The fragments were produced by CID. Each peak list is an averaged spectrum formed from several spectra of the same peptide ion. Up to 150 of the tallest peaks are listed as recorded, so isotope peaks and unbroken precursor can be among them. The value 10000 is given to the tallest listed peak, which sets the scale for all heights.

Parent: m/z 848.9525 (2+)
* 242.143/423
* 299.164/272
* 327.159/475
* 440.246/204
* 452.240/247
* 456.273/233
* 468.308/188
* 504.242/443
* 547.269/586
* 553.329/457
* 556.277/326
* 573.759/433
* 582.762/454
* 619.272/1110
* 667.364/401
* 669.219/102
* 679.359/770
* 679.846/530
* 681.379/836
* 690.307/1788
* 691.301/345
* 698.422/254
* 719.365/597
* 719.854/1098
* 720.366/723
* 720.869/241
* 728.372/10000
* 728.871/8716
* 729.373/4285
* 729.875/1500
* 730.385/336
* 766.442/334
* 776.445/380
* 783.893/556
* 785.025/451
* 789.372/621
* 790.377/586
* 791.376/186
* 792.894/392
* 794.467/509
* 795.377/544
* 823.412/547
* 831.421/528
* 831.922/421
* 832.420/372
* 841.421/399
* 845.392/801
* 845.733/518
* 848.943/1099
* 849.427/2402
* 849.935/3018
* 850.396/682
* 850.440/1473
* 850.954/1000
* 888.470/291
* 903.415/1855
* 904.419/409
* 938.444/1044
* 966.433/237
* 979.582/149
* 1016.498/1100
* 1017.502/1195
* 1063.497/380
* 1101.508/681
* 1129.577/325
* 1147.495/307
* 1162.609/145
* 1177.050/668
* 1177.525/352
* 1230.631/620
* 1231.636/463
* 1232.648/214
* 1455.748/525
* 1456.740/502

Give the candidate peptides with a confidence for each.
{"IQPQTLLNVADNSGAR": "firm, 99%"}

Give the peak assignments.
242.143 b2; 327.159 PQT internal; 440.246 PQTL internal; 456.273 QTLL internal; 504.242 y5; 553.329 PQTLL internal; 619.272 y6; 667.364 PQTLLN internal; 679.846 y13++; 681.379 b6; 690.307 y7; 691.301 y7 isotope; 719.365 y14-H2O++; 719.854 y14-NH3++; 720.366 y14-NH3++ isotope; 720.869 y14-NH3++ 2nd isotope; 728.372 y14++; 728.871 y14++ isotope; 729.373 y14++ 2nd isotope; 729.875 y14++ 3rd isotope; 783.893 y15-NH3++; 789.372 y8; 790.377 y8 isotope; 791.376 y8 2nd isotope; 794.467 b7; 848.943 precursor++; 903.415 y9; 904.419 y9 isotope; 1016.498 y10; 1017.502 y10 isotope; 1129.577 y11; 1230.631 y12; 1231.636 y12 isotope; 1232.648 y12 2nd isotope; 1455.748 y14; 1456.740 y14 isotope

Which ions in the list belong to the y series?
y5, y6, y7, y8, y9, y10, y11, y12, y13 and y14.

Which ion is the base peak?
The identity of the m/z 728.372 peak is y14++: the last 14 residues (PQTLLNVADNSGAR), charge 2+.

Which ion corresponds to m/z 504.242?
At m/z 504.242 the ion is y5, which denotes the last 5 residues (NSGAR), charge 1+.

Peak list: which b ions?
b2, b6 and b7.